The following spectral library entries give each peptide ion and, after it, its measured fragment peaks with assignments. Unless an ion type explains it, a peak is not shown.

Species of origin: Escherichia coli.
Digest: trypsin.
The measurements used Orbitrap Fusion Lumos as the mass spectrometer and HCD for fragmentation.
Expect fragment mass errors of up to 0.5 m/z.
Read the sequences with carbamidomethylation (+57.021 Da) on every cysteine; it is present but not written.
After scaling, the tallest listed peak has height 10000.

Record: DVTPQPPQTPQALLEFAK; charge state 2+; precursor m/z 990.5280
720.5,10000 "y6"
129.2,5944 "y1-H2O"
215.2,4836 "b2"
187.2,4774 "a2"
120.1,4339 "imm F"
1016.7,3664 "y9"
1439.8,2895 "y13"
147.2,2822 "y1"
946.6,2725 "b9-H2O"
1440.8,2703 "y13+i"
218.3,2476 "y2"
1017.7,2342 "y9+i"
316.2,2340 "b3"
365.2,2131 "y3"
672.2,1936 "y12^2"
494.3,1821 "y4"
201.2,1814 "y2-NH3"
413.3,1774 "b4"
1117.7,1698 "y10"
Match confidence: 99%